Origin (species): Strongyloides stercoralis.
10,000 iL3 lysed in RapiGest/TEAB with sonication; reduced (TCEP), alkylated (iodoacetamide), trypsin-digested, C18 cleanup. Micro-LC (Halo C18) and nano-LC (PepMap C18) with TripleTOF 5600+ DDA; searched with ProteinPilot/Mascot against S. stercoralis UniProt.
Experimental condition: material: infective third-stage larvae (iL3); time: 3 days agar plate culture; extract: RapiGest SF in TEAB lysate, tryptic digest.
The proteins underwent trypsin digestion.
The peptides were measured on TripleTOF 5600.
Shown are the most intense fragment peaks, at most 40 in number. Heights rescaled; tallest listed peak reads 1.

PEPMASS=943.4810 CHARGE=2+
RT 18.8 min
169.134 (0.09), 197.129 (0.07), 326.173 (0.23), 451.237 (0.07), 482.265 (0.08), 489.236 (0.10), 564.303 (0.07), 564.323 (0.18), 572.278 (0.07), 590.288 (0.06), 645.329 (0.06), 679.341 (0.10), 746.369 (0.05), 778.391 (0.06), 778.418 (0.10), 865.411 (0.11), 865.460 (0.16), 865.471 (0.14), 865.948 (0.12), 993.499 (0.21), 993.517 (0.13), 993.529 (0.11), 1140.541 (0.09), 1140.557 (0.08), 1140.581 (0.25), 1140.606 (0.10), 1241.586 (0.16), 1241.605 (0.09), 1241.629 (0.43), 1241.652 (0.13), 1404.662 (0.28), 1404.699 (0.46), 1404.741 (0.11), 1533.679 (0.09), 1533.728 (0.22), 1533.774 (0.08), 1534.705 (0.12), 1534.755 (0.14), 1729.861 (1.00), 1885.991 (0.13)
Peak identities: 451.237 is y3, 564.323 is y4, 679.341 is y5, 778.418 is y6, 993.499 is y8, 1140.557 is y9, 1241.605 is y10, 1404.662 is y11, 1533.728 is y12, 1729.861 is y14, 865.411 is y14++, 482.265 is b5, 645.329 is b6, 746.369 is b7, 169.134 is int VP-CO, 197.129 is int VP, 326.173 is int PVE, 489.236 is int PVEY
Rank 1: GVPVEYTFQSVDLFER
Confidence in the match: very strong
Other candidates: none in contention
Theoretical neutral mass: 1884.9258 Da
Precursor error: +11.5 ppm
Explained intensity: 49%
Neutral mass: 1884.947 Da
Residues the ladder does not order: G1-V2, P3-V4, Q9-S10, F14-R16